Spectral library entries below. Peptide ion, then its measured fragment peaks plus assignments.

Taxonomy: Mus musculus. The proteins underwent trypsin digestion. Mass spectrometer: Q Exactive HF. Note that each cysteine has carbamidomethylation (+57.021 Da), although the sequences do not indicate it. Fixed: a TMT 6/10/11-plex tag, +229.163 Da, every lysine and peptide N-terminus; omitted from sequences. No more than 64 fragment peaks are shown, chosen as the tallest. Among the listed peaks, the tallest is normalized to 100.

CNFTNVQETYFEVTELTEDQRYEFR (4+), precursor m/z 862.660
<peaks>
1) 101.072/16 = Imm-Q
2) 102.056/11 = Imm-E
3) 110.072/14
4) 120.081/98 = Imm-F
5) 136.076/68 = Imm-Y
6) 175.119/40 = y1
7) 183.113/15 = VT-H2O internal
8) 185.092/11
9) 186.124/10
10) 201.124/12 = VT internal
11) 213.087/18 = ET-H2O internal
12) 228.135/12 = VQ internal
13) 230.171/66 = tag ion
14) 231.098/15 = ET internal
15) 237.124/16 = TY-CO internal
16) 241.083/10
17) 249.124/15 = FT internal
18) 258.109/14 = QE internal
19) 265.118/12 = TY internal
20) 277.119/25 = FE internal
21) 283.144/13
22) 312.156/40
23) 322.188/52 = y2
24) 341.146/12
25) 359.165/20
26) 367.678/18
27) 376.276/43
28) 383.193/69
29) 390.201/21 = b1
30) 433.298/19
31) 435.748/11
32) 449.731/31 = y6²⁺
33) 463.308/12
34) 482.261/21
35) 483.239/15
36) 504.245/53 = b2
37) 561.357/10
38) 576.394/10
39) 596.305/26
40) 614.294/9 = y4
41) 623.319/19 = a3
42) 651.313/43 = b3
43) 678.831/13 = y10²⁺
44) 709.390/39
45) 734.350/15 = b4-H2O
46) 742.354/8
47) 752.361/31 = b4
48) 793.879/10 = y12²⁺
49) 804.475/8
50) 805.479/91
51) 838.411/16 = a5
52) 843.412/13 = y13²⁺
53) 848.393/9 = b5-H2O
54) 866.404/100 = b5
55) 881.429/14 = y6-NH3
56) 898.455/17 = y6
57) 907.933/9 = y14²⁺
58) 918.563/27
59) 937.481/9 = a6
60) 941.529/12
61) 965.472/24 = b6
62) 981.469/17 = y15²⁺
63) 1017.635/11
64) 1226.548/9 = y9-NH3
</peaks>
Probability: 0.99

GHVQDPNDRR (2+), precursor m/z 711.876
<peaks>
1) 101.072/4 = Imm-Q
2) 110.072/57 = Imm-H
3) 112.088/15 = Imm-R-NH3
4) 115.061/3
5) 115.087/6
6) 116.071/5
7) 117.400/3
8) 123.514/3
9) 123.732/3
10) 144.358/3
11) 144.431/3
12) 145.637/3
13) 147.077/3
14) 158.093/7 = y1-NH3
15) 173.151/4
16) 175.119/100 = y1
17) 188.160/5
18) 189.744/3
19) 195.088/13
20) 207.088/4
21) 209.141/4
22) 230.171/46 = tag ion
23) 236.151/4
24) 245.181/4
25) 271.189/7
26) 287.192/12 = b1
27) 289.199/5
28) 313.209/14 = y2-H2O
29) 314.194/7 = y2-NH3
30) 330.351/3
31) 331.221/23 = y2
32) 367.230/4
33) 383.705/4 = b5²⁺
34) 391.777/3
35) 396.255/13 = a2
36) 411.210/6
37) 424.251/36 = b2
38) 441.211/4
39) 465.221/4
40) 483.231/14 = PNDR internal
41) 491.252/5 = y8-H2O²⁺
42) 495.325/13 = a3
43) 500.259/4
44) 501.242/22
45) 523.321/23 = b3
46) 552.313/3
47) 579.300/4
48) 587.319/5
49) 597.312/21
50) 622.307/13
51) 623.390/4
52) 624.818/3 = b9²⁺
53) 630.323/18
54) 633.824/5
55) 639.332/28 = y5-H2O
56) 640.317/21 = y5-NH3
57) 647.350/73
58) 651.378/20 = b4
59) 657.341/6 = y5
60) 694.424/4
61) 703.360/18 = precursor-NH3²⁺
62) 766.405/98 = b5
63) 1092.520/5 = b8
64) 1248.611/5
</peaks>
Probability: 0.99

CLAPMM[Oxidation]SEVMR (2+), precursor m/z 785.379
<peaks>
1) 102.056/7 = Imm-E
2) 104.054/4 = Imm-M
3) 110.072/23
4) 112.087/4 = Imm-R-NH3
5) 115.087/4
6) 120.081/11
7) 133.043/6 = Imm-C(cam)
8) 136.076/8
9) 155.082/5
10) 158.093/7 = y1-NH3
11) 169.097/4
12) 173.150/7
13) 175.119/34 = y1
14) 175.156/5
15) 176.160/9
16) 186.153/6
17) 188.160/9
18) 213.087/7
19) 230.170/100 = tag ion
20) 273.213/5
21) 289.134/4 = y2-NH3
22) 301.244/4
23) 312.138/5
24) 328.114/5
25) 362.206/15 = a1
26) 367.229/10
27) 374.224/12
28) 376.276/34
29) 377.182/5
30) 390.201/28 = b1
31) 405.229/7 = y3
32) 434.218/10
33) 435.333/5
34) 453.344/15
35) 459.313/16
36) 473.329/4
37) 475.291/9 = a2
38) 475.345/7
39) 487.308/33
40) 489.361/4
41) 490.324/6
42) 497.282/4
43) 503.285/18 = b2
44) 534.273/4 = y4
45) 572.398/20
46) 573.322/4
47) 574.323/31 = b3
48) 600.393/24
49) 603.406/4
50) 621.300/4 = y5
51) 629.268/4
52) 646.298/8
53) 699.463/7
54) 709.362/4
55) 716.370/6
56) 753.378/17 = precursor-CH4SO²⁺
57) 802.415/8 = b5
58) 932.434/14 = y8-CH4SO
59) 1003.470/6 = y9-CH4SO
60) 1101.529/6 = b8-CH4SO
61) 1116.554/6 = y10-CH4SO
62) 1276.586/4
63) 1347.624/5
64) 1348.624/13
</peaks>
Probability: 0.90
Alternatives: CLAPM[Oxidation]MSEVMR: 0.10

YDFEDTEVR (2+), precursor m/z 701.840
<peaks>
1) 102.056/10 = Imm-E
2) 110.072/12
3) 112.087/8 = Imm-R-NH3
4) 115.087/6
5) 116.071/9
6) 120.081/9 = Imm-F
7) 136.076/8 = Imm-Y
8) 142.098/9
9) 158.093/16 = y1-NH3
10) 173.150/6
11) 175.119/53 = y1
12) 175.157/4
13) 176.160/6
14) 186.153/6
15) 188.160/10
16) 199.072/4
17) 229.167/4
18) 230.170/100 = tag ion
19) 231.098/7 = TE internal
20) 235.108/4 = DF-CO internal
21) 248.181/4
22) 257.161/12 = y2-NH3
23) 263.103/4 = DF internal
24) 273.213/6
25) 274.188/51 = y2
26) 315.260/6
27) 317.202/6
28) 328.114/5
29) 343.255/5
30) 345.197/8
31) 365.239/9 = a1
32) 376.276/14
33) 388.239/8
34) 392.146/4 = DFE internal
35) 393.234/8 = b1
36) 403.229/4 = y3
37) 445.262/5
38) 460.252/4
39) 461.292/5
40) 471.278/5
41) 473.329/4
42) 489.288/36
43) 504.278/35 = y4
44) 508.261/35 = b2
45) 544.330/4
46) 560.362/10
47) 570.344/6
48) 588.358/15
49) 619.306/7 = y5
50) 627.337/4 = a3
51) 655.330/12 = b3
52) 670.382/5
53) 784.372/13 = b4
54) 895.417/18 = y7
55) 899.400/35 = b5
56) 982.434/6 = b6-H2O
57) 995.564/9
58) 1000.446/6 = b6
59) 1010.448/4 = y8
60) 1101.497/4 = a7
61) 1129.488/5 = b7
62) 1244.550/4
63) 1245.544/8
64) 1248.551/6
</peaks>
Probability: 0.99

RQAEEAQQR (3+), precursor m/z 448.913
<peaks>
1) 101.072/55 = Imm-Q
2) 102.056/75 = Imm-E
3) 110.072/32
4) 112.087/32 = Imm-R-NH3
5) 115.087/23
6) 116.071/32
7) 149.024/12
8) 155.082/13
9) 158.093/37 = y1-NH3
10) 167.055/11
11) 169.053/13
12) 172.629/12
13) 175.119/100 = y1
14) 183.077/12
15) 193.640/29 = b1²⁺
16) 200.103/16 = QA internal
17) 227.103/17
18) 230.171/24 = tag ion
19) 240.098/15
20) 243.671/35
21) 247.196/12
22) 249.156/25 = b2-NH3²⁺
23) 257.669/14 = b2²⁺
24) 268.140/12
25) 269.124/15
26) 279.189/12
27) 286.151/30 = y2-NH3
28) 303.177/28 = y2
29) 343.711/33
30) 344.250/15
31) 357.709/44 = b4²⁺
32) 361.026/21
33) 363.024/40
34) 369.245/30
35) 380.156/18
36) 386.272/29 = b1
37) 408.233/63
38) 414.210/16 = y3-NH3
39) 417.238/30
40) 422.230/100 = b5²⁺
41) 431.236/25 = y3
42) 443.752/20
43) 457.749/45 = b6²⁺
44) 466.262/29
45) 469.312/14
46) 485.246/12 = y4-NH3
47) 497.304/69 = b2-NH3
48) 502.274/66 = y4
49) 507.780/12
50) 521.778/34 = b7²⁺
51) 540.346/14
52) 568.342/46 = b3-NH3
53) 594.301/13
54) 594.801/17
55) 595.307/21
56) 613.307/16 = y5-H2O
57) 631.317/48 = y5
58) 697.383/26 = b4-NH3
59) 742.349/11 = y6-H2O
60) 760.362/24 = y6
61) 826.430/16 = b5-NH3
62) 831.397/18 = y7
63) 843.452/20 = b5
64) 914.490/12 = b6
</peaks>
Probability: 0.99

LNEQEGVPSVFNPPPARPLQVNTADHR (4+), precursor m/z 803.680
<peaks>
1) 102.055/7 = Imm-E
2) 110.072/27 = Imm-H
3) 112.113/4
4) 120.081/16 = Imm-F
5) 155.082/4
6) 157.098/6 = GV internal
7) 157.108/4 = y1-H2O
8) 158.093/4 = y1-NH3
9) 167.082/23 = PS-H2O internal
10) 169.134/4
11) 171.077/4
12) 175.119/33 = y1
13) 185.092/14 = PS internal
14) 230.170/37 = tag ion
15) 240.098/4
16) 262.119/5 = FN internal
17) 266.150/15 = PPA internal
18) 284.161/9 = VPS internal
19) 294.167/8 = y2-H2O
20) 295.152/4 = y2-NH3
21) 312.178/100 = y2
22) 315.259/6 = a1
23) 343.254/11 = b1
24) 376.276/20
25) 427.733/10
26) 441.730/15
27) 457.298/12 = b2
28) 463.307/4
29) 475.346/4
30) 497.329/4
31) 498.272/4
32) 558.347/5 = a3
33) 564.356/5
34) 571.371/5
35) 586.340/16 = b3
36) 603.366/5
37) 613.325/5
38) 633.303/6
39) 686.407/4 = a4
40) 714.400/18 = b4
41) 722.396/4
42) 737.898/7 = y13²⁺
43) 745.394/10
44) 777.913/7 = y14-NH3²⁺
45) 786.423/12 = y14²⁺
46) 789.393/7
47) 815.445/5 = a5
48) 826.441/9 = y15-NH3²⁺
49) 834.951/27 = y15²⁺
50) 843.442/18 = b5
51) 882.453/6 = b6-H2O
52) 891.973/6 = y16²⁺
53) 892.469/11 = y16²⁺ iso1
54) 900.464/66 = b6
55) 954.515/4
56) 965.509/4 = y17²⁺
57) 971.539/24 = a7
58) 999.532/36 = b7
59) 1107.082/4 = y20²⁺
60) 1150.599/8 = y10
61) 1163.619/5
62) 1260.670/9
63) 1357.725/18 = b23²⁺
64) 1471.767/4
</peaks>
Probability: 0.99